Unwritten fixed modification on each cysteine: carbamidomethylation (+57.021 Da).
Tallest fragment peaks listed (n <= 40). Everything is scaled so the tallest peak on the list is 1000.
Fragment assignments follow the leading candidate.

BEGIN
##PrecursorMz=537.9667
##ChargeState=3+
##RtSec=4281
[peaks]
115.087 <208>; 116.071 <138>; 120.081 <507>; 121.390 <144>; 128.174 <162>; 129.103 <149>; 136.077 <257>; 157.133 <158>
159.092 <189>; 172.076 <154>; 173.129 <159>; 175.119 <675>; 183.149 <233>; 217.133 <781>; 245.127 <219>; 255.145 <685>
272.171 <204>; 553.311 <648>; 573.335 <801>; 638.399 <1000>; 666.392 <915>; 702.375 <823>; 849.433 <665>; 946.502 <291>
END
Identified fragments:
120.081: immonium F
175.119: y1
217.133: internal PF-CO
245.127: internal PF
255.145: y2-NH3
272.171: y2
553.311: b5
573.335: y5
638.399: a6
666.392: b6
702.375: y6
849.433: y7
946.502: y8
Best hit: LGREPLPFETSLPR
Assignment confidence: 0.99
Lower-ranked matches: none found
Modifications: none; Precursor mass error: +0.1 ppm; Intensity explained: 81%; Bond coverage: 7 of 13; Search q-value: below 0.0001

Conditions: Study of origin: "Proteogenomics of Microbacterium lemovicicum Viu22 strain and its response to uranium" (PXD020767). The specimen is from Microbacterium sp. LEw-1055. Experimental condition: strain: Viu22. Digestion: trypsin. MS instrument: Q Exactive HF.